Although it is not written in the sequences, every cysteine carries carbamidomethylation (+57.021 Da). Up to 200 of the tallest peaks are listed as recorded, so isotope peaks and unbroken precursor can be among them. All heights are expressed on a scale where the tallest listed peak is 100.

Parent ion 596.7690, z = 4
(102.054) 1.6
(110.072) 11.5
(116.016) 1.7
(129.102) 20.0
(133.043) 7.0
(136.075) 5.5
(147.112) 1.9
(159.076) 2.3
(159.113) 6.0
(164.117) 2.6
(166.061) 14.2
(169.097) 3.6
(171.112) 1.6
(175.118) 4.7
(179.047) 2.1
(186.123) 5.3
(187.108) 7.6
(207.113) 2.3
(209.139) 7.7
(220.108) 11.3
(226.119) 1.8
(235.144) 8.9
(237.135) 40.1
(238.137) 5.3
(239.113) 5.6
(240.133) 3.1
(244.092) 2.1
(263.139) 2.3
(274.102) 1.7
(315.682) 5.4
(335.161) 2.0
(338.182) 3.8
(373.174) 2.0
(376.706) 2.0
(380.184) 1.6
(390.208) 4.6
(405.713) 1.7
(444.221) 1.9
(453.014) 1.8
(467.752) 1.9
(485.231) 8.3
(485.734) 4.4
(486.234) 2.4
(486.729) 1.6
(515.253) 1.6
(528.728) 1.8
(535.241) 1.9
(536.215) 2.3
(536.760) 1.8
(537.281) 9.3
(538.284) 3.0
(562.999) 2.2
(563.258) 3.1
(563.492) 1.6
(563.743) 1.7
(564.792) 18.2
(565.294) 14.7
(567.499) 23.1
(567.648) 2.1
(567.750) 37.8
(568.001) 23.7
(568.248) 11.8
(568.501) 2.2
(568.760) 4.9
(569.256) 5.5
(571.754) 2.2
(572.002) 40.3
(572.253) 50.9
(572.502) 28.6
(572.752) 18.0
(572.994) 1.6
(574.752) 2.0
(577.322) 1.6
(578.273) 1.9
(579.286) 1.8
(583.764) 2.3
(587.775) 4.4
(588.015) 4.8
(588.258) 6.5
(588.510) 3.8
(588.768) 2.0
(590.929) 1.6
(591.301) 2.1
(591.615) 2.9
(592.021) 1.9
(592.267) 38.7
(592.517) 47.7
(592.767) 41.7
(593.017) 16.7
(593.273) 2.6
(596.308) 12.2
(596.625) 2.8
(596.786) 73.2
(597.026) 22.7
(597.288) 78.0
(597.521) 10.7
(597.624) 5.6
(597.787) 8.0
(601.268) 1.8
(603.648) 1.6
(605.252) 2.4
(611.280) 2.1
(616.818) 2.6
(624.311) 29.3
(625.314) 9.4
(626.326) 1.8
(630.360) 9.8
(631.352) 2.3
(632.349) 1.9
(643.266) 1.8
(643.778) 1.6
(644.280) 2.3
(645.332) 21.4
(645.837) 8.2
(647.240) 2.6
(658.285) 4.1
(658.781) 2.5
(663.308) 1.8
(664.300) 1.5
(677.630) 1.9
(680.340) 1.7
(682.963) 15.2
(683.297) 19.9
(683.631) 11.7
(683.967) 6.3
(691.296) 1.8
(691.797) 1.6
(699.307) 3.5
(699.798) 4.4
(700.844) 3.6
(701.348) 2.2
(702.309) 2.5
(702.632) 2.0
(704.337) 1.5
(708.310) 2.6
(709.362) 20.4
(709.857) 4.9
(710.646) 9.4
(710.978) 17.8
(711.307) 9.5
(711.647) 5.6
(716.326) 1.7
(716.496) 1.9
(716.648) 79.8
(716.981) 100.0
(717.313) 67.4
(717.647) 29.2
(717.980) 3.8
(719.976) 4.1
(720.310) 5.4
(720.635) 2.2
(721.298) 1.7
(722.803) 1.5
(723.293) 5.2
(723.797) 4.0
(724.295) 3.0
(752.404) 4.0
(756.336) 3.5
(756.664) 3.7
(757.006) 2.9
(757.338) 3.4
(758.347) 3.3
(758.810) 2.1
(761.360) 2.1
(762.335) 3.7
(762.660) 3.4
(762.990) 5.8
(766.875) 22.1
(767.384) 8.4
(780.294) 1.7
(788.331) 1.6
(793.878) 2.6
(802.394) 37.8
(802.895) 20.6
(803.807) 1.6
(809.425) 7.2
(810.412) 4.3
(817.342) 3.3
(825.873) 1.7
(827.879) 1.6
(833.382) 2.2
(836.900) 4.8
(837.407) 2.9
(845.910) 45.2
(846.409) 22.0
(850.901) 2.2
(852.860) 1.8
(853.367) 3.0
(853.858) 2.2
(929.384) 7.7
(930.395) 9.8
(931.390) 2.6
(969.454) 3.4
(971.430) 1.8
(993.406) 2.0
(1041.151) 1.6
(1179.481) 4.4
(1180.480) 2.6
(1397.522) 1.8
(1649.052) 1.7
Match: VHTGERPYECGECGKSFSQR
Reliability: secure
Modifications: only the fixed ones | Molecular formula: C98H150N32O34S2 | Order not fixed by the main ion series: G4-R6, P7-Y8, S18-Q19
Annotation: 175.12: y1, 390.21: y3, 537.28: y4, 624.31: y5, 752.40: y6, 376.71: y6(2+), 809.43: y7, 969.45: y8, 485.23: y8(2+), 578.27: y10(2+), 658.29: y11(2+), 722.80: y12(2+), 852.86: y14(2+), 682.96: y17(3+), 716.65: y18(3+), 762.34: y19(3+), 572.00: y19(4+), 237.14: b2, 338.18: b3, 680.34: b6, 643.78: b11(2+), 708.31: b12(2+), 699.31: b12-18(2+), 699.80: b12-17(2+), 209.14: a2, 592.27: parent-18(4+), 592.52: parent-17(4+), 444.22: internal TGER, 102.05: imm(E), 110.07: imm(H), 133.04: imm(C(cam)), 136.08: imm(Y), 238.14: b2+i, 485.73: y8(2+)+i, 486.23: y8(2+)+2i, 538.28: y4+i, 572.25: y19(4+)+i, 572.50: y19(4+)+2i, 572.75: y19(4+)+3i, 592.77: parent-17(4+)+i, 593.02: parent-17(4+)+2i, 593.27: parent-17(4+)+3i, 625.31: y5+i, 644.28: b11(2+)+i, 658.78: y11(2+)+i, 683.30: y17(3+)+i, 683.63: y17(3+)+2i, 683.97: y17(3+)+3i, 716.98: y18(3+)+i, 717.31: y18(3+)+2i, 717.65: y18(3+)+3i, 853.37: y14(2+)+i

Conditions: Spectra were acquired by HCD fragmentation. The peptides are synthetic standards.